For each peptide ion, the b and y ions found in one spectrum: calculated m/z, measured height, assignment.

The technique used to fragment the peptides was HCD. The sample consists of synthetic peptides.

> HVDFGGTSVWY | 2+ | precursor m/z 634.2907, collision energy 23
182.081 14 y(1)
237.135 1 b(2)
368.160 51 y(2)
401.180 2 b(8)++
450.714 6 b(9)++
467.229 2 y(3)
543.754 19 b(10)++
613.273 1 b(6)
714.321 4 b(7)
801.353 10 b(8)
900.421 100 b(9)
1086.500 17 b(10)

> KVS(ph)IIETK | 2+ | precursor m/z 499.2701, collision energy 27
147.113 25 y(1)
228.171 18 b(2)
248.160 100 y(2)
377.203 16 y(3)
395.169 3 b(3)
490.287 19 y(4)
508.253 2 b(4)
603.371 12 y(5)
621.337 6 b(5)
750.380 18 b(6)
770.370 16 y(6)
851.427 3 b(7)
869.438 5 y(7)

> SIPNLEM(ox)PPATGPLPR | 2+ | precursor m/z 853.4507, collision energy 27
272.172 2 y(2)
453.264 2 y(9)++
526.781 1 y(10)++
539.330 3 y(5)
640.378 2 y(6)
753.393 100 y(14)++
801.381 2 b(7)
808.468 4 y(8)
905.520 42 y(9)
1052.556 11 y(10)
1181.598 9 y(11)
1294.682 3 y(12)
1408.725 1 y(13)
1505.778 3 y(14)

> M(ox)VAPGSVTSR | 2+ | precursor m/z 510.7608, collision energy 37
175.119 5 y(1)
247.111 32 b(2)
262.151 2 y(2)
318.148 28 b(3)
352.190 10 y(7)++
363.199 3 y(3)
462.267 2 y(4)
549.299 4 y(5)
606.321 13 y(6)
703.373 100 y(7)
774.410 39 y(8)
873.479 4 y(9)

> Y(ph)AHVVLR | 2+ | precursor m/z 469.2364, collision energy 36
175.119 41 y(1)
288.203 15 y(2)
312.203 76 y(5)++
347.722 14 y(6)++
387.271 68 y(3)
452.133 42 b(3)
486.340 100 y(4)
551.201 13 b(4)
623.399 26 y(5)
650.270 9 b(5)
694.436 5 y(6)
763.354 1 b(6)

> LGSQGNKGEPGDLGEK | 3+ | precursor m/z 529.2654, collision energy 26
147.113 3 y(1)
171.113 16 b(2)
258.145 5 b(3)
333.177 3 y(3)
358.185 59 y(7)++
386.203 3 b(4)
436.217 20 b(9)++
446.261 14 y(4)
451.217 3 y(9)++
484.743 2 b(10)++
515.264 2 y(10)++
561.288 2 y(5)
570.768 1 b(12)++
572.286 4 y(11)++
600.796 35 y(12)++
618.309 8 y(6)
655.820 4 b(14)++
664.826 12 y(13)++
685.363 2 b(7)
708.342 50 y(14)++
715.362 65 y(7)
736.852 100 y(15)++
742.384 3 b(8)
844.405 2 y(8)
871.427 20 b(9)
901.426 7 y(9)

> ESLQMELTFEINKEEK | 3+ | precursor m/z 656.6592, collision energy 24
147.113 7 y(1)
217.082 5 b(2)
276.155 5 y(2)
518.769 5 y(8)++
569.293 12 y(9)++
625.835 21 y(10)++
647.336 7 y(5)
690.356 48 y(11)++
755.877 100 y(12)++
760.420 2 y(6)
819.906 43 y(13)++
876.448 14 y(14)++
889.463 2 y(7)
919.964 5 y(15)++
1036.531 2 y(8)
1137.579 2 y(9)

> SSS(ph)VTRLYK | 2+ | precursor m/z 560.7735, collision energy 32
147.113 53 y(1)
175.071 22 b(2)
310.176 28 y(2)
342.070 3 b(3)
349.647 4 b(6)++
423.260 6 y(3)
473.742 10 y(7)++
579.361 11 y(4)
680.409 64 y(5)
698.287 9 b(6)
779.477 100 y(6)
811.371 13 b(7)
946.476 5 y(7)
974.434 10 b(8)

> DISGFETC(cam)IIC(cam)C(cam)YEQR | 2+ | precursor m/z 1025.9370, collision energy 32
175.119 20 y(1)
229.118 25 b(2)
303.178 34 y(2)
316.150 8 b(3)
373.172 11 b(4)
432.220 16 y(3)
520.240 7 b(5)
595.283 17 y(4)
649.283 4 b(6)
750.330 4 b(7)
755.314 22 y(5)
915.345 100 y(6)
1028.429 86 y(7)
1141.513 34 y(8)
1301.544 44 y(9)
1402.591 49 y(10)
1531.634 29 y(11)
1678.702 4 y(12)
1735.724 4 y(13)
1822.756 4 y(14)

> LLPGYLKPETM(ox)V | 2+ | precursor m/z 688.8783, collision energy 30
118.086 2 y(1)
227.175 10 b(2)
265.122 8 y(2)
366.169 6 y(3)
575.794 100 y(10)++
592.265 36 y(5)
632.336 2 y(11)++
720.360 15 y(6)
833.444 12 y(7)
996.507 9 y(8)
1053.529 17 y(9)
1150.581 19 y(10)